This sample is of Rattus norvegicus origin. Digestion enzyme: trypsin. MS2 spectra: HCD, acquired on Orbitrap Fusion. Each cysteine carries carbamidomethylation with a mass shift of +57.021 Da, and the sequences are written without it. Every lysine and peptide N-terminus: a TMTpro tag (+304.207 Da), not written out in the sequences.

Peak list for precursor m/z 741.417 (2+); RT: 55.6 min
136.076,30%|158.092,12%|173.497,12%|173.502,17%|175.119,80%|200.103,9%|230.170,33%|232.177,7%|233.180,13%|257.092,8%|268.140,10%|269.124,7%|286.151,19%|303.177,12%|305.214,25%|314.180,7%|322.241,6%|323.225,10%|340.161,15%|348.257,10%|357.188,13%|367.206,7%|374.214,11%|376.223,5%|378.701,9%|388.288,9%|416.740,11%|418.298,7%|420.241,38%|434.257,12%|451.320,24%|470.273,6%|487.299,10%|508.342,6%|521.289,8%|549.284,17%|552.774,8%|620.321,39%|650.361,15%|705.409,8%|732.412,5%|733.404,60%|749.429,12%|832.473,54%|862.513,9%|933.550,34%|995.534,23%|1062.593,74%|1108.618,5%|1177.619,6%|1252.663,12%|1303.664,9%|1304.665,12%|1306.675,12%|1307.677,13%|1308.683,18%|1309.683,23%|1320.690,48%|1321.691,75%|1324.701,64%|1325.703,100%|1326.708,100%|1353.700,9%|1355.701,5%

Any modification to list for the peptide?
No, nothing to report.

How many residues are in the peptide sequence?
10 residues.

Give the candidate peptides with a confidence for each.
DEAIVYLAQR (confidence 99%)

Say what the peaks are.
y(1) = 175.119 | y(9) = 1062.593 | b(4) = 733.404 | b(5) = 832.473 | b(3) = 620.321 | b(1) = 420.241 | y(8) = 933.550 | imm Y = 136.076 | intact tag = 305.214 | b(6) = 995.534 | y(2)-NH3 = 286.151 | b(2) = 549.284 | y(5) = 650.361 | y(3)-NH3 = 357.188 | y(6) = 749.429 | y(2) = 303.177 | y(1)-NH3 = 158.092 | y(3) = 374.214 | y(4) = 487.299 | y(7) = 862.513 | int(AQ) = 200.103 | a(4) = 705.409 | a(2) = 521.289 | y(4)-NH3 = 470.273 | b(7) = 1108.618 | precursor-H2O++ = 732.412 | int(IVY) = 376.223

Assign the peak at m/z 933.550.
That's y(8) at m/z 933.550, in other words the last 8 residues (AIVYLAQR), charge 1+.